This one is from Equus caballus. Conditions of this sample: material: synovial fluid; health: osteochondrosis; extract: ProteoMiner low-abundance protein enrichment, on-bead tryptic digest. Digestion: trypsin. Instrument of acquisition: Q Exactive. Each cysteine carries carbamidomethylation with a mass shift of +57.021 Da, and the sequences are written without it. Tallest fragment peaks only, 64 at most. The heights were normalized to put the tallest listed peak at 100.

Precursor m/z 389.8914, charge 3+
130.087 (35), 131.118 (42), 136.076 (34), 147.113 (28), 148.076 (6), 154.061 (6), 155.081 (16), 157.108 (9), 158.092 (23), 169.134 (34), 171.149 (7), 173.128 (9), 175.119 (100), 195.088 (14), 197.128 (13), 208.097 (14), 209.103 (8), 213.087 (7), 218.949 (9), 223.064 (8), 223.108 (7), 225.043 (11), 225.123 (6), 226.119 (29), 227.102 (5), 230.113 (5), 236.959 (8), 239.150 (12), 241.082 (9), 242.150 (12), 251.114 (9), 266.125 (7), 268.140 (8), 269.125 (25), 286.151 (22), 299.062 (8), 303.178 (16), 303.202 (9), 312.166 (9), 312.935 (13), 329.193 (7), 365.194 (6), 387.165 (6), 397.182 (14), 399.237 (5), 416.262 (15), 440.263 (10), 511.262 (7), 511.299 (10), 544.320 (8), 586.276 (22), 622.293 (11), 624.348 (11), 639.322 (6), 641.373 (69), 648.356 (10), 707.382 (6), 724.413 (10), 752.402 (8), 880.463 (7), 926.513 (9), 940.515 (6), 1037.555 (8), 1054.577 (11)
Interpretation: LQERPQIQR
Probability correct: 0.99
Modified residues: none
Molecular formula: C49H86N18O15
Intensity explained: 37%
Cleavages seen: 8 of 8
Source protein: Pregnancy zone protein (LOC100061763, F6REX3)
Location: 1405-1413
Protein's organism: Equus caballus
Residues whose order the peaks leave open: none
Annotated peaks: y1 at 175.119 | y5 at 641.373 | y1-NH3 at 158.092 | y2-NH3 at 286.151 | y2 at 303.178 | y3 at 416.262 | b2 at 242.150 | y8 at 1054.577 | b5 at 624.348 | a6 at 724.413 | y7 at 926.513 | y1-H2O at 157.108 | y4 at 544.320 | y8-NH3 at 1037.555 | b6 at 752.402 | internal-QERP at 511.262 | b2-NH3 at 225.123 | y6++ at 399.237